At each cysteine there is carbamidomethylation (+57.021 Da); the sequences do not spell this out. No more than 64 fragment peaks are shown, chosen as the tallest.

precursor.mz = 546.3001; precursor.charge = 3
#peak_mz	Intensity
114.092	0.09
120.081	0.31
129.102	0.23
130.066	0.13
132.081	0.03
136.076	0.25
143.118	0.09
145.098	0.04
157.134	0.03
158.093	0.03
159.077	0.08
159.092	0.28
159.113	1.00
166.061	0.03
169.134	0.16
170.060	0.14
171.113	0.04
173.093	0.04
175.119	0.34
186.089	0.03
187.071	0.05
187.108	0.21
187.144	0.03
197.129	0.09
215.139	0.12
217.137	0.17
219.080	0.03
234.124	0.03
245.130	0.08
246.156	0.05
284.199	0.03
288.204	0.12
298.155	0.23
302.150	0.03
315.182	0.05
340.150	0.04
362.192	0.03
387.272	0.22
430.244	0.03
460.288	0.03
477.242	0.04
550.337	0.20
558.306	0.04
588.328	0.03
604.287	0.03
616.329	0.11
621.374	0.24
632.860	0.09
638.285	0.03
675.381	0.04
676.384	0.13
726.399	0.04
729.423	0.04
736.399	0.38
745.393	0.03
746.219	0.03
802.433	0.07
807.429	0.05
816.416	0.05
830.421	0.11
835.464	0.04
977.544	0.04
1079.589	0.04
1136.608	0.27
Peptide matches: {"SVWKGPFVDAYVLR": 0.99}
Chemical formula: C79H117N19O19
Monoisotopic mass: 1635.8773 Da
Explained intensity: 62%
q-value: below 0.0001
Protein: Small ribosomal subunit protein uS19 (rpsS, A1B031)
Residues: 4-17
Organism: Paracoccus denitrificans
Order not fixed by the main ion series: S1-V2, P6-F7
Peak labels: 175.119 y1, 288.204 y2, 387.272 y3, 550.337 y4, 621.374 y5, 736.399 y6, 835.464 y7, 1079.589 y9, 1136.608 y10, 632.860 y11^2+, 187.108 b2, 558.306 b5, 802.433 b7, 158.093 y1-NH3, 159.113 a2, 159.077 int. DA-CO, 187.071 int. DA, 245.130 int. PF, 302.150 int. GPF, 315.182 int. WK, 430.244 int. KGPF, 120.081 imm F, 136.076 imm Y, 159.092 imm W

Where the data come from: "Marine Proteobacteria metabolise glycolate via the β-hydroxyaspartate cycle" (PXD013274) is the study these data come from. Species of origin: Paracoccus denitrificans PD1222. Recorded for this sample: strain: PD1222; material: cells; time: mid-exponential phase; extract: SDS lysate, tryptic peptides (SP3). The sample was digested using trypsin. The instrument in this experiment was Q Exactive.